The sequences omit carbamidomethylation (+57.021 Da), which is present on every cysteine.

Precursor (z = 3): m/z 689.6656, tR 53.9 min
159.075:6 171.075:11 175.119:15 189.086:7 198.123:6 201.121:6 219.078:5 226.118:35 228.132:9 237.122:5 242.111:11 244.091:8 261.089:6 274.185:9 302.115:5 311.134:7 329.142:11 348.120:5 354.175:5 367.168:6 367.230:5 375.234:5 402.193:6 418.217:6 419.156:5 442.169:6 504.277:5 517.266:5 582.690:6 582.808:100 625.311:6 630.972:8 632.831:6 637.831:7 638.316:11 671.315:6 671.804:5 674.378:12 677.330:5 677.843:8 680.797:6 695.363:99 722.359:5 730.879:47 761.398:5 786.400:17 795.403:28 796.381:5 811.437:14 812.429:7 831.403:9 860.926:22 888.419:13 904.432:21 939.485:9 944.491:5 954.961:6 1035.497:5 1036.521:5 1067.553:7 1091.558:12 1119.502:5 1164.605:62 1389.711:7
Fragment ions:
159.075 → b2
171.075 → internal-ST-H2O
175.119 → y1
189.086 → internal-ST
198.123 → internal-PQ-CO
201.121 → internal-IS
219.078 → internal-SM
226.118 → internal-PQ
242.111 → b3-H2O
261.089 → internal-ME
329.142 → b4-H2O
348.120 → internal-SME
354.175 → internal-QPQ
375.234 → y3
419.156 → internal-SMEA
504.277 → y4
582.808 → y10++
637.831 → y11-H2O++
638.316 → y11-NH3++
674.378 → y6
695.363 → y12++
722.359 → y13-NH3++
730.879 → y13++
786.400 → y14-H2O++
795.403 → y14++
811.437 → y7
860.926 → y15++
904.432 → y16++
939.485 → y8
954.961 → y17++
1067.553 → y9
1164.605 → y10
1389.711 → y12
Suggested sequence: ASTSMEAPQPQQHGLEISR [firm, 99%]
PTMs: none
Molecular formula: C85H139N27O31S
Theoretical neutral mass: 2065.9851 Da
Mass error: -4.9 ppm
Bond coverage: 14 of 18
From protein: Lipopolysaccharide-responsive and beige-like anchor protein (Lrba, A0A9J7F2H9)
Position in protein: 1261-1279
Order not shown by the fragments: A1-S2, P8-Q9, G14-L15, I17-S18

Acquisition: Sample: Cricetulus griseus. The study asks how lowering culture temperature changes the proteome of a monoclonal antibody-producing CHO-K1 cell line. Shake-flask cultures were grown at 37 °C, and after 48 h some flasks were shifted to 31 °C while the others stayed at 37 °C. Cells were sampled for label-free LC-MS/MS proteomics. Recorded for this sample: strain: CHO-K1 (monoclonal antibody producing); material: cells; medium: SFM-II; treatment: temperature shift to 31 °C. Digest: trypsin. MS/MS on Orbitrap Eclipse, fragmentation by HCD.